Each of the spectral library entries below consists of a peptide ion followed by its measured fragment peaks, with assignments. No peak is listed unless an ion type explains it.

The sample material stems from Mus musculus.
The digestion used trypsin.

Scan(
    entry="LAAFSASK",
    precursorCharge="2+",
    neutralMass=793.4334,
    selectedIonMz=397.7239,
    data=[(101.108, 11, "Imm-K"), (120.081, 85, "Imm-F"), (129.102, 100, "y1-H2O"), (130.086, 43, "y1-NH3"), (147.113, 89, "y1"), (157.133, 29, "a2"), (185.128, 21, "b2"), (234.146, 9, "y2"), (305.180, 7, "y3"), (392.212, 10, "y4"), (403.228, 7, "b4"), (539.285, 9, "y5"), (610.319, 31, "y6"), (681.356, 25, "y7")]
)
Conf.: 99%

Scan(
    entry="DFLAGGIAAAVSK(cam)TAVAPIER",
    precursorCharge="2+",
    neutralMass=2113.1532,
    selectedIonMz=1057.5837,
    data=[(120.081, 13, "Imm-F"), (175.119, 31, "y1"), (228.134, 8, "int(GGI)"), (235.107, 34, "a2"), (261.159, 7, "int(FL)"), (263.102, 82, "b2"), (299.171, 13, "int(LAGG)"), (304.160, 8, "y2"), (376.187, 65, "b3"), (447.223, 22, "b4"), (504.245, 8, "b5"), (514.298, 83, "y4"), (533.275, 16, "a6"), (543.257, 12, "b6-H2O"), (561.267, 74, "b6"), (585.335, 82, "y5"), (646.356, 22, "a7"), (674.352, 27, "b7"), (684.404, 22, "y6"), (717.391, 8, "a8"), (720.911, 17, "y14²⁺"), (745.388, 24, "b8"), (755.440, 30, "y7"), (816.425, 20, "b9"), (834.482, 14, "y17²⁺"), (856.488, 59, "y8"), (869.994, 13, "y18²⁺"), (887.461, 17, "b10"), (1041.609, 23, "y9"), (1049.075, 8, "precursor-NH3²⁺"), (1128.636, 96, "y10"), (1227.704, 55, "y11"), (1298.743, 70, "y12"), (1369.780, 65, "y13"), (1370.783, 69, "y13 iso1"), (1440.816, 92, "y14"), (1441.816, 100, "y14 iso1"), (1529.841, 8, "b16"), (1553.902, 8, "y15"), (1554.901, 11, "y15 iso1"), (1610.935, 11, "y16"), (1611.935, 14, "y16 iso1"), (1667.940, 28, "y17"), (1668.948, 40, "y17 iso1")]
)
Conf.: 90%